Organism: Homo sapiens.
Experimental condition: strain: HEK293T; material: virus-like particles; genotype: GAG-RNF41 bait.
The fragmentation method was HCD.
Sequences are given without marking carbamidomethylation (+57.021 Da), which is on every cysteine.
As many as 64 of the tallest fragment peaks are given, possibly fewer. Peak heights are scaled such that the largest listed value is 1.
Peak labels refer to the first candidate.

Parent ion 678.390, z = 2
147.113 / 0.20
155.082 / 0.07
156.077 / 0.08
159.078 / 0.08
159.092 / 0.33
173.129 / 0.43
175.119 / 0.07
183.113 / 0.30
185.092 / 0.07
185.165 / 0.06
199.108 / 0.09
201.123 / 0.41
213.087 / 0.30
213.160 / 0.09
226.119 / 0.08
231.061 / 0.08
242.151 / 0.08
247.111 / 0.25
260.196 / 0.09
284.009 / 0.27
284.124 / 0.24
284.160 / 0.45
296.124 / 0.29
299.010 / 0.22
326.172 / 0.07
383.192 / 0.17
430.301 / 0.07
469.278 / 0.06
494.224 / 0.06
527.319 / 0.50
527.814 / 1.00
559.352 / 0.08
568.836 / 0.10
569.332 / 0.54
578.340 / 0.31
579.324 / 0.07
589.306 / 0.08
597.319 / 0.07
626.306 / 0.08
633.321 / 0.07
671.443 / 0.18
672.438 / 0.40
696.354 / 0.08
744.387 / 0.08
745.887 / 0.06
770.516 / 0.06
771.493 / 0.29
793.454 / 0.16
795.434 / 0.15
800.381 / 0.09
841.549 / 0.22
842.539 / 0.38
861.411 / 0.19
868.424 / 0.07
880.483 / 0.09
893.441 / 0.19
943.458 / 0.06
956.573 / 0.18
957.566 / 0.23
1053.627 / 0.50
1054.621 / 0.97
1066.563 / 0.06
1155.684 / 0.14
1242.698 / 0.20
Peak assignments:
y1: 147.113
y2: 260.196
y4: 430.301
y5: 559.352
y6: 672.438
y7: 771.493
y8: 842.539
y9: 957.566
y10: 1054.621
y10++: 527.814
y11: 1155.684
y11++: 578.340
y12: 1242.698
b2: 201.123
y11-H2O++: 569.332
b2-H2O: 183.113
b3-H2O: 284.160
a2: 173.129
int. PD-CO: 185.092
int. VL-CO: 185.165
int. TP: 199.108
int. PD: 213.087
int. VL: 213.160
int. PDA: 284.124
int. PDAV: 383.192
What it could be:
  ISTPDAVLQ[Deamidated]AVIK | secure, 99%
Molecular formula: C61H106N14O20 | Calculated monoisotopic mass: 1354.7708 Da | Intensity explained: 58% | Bond coverage: 11 of 12 | Residues whose order the peaks leave open: A10-V11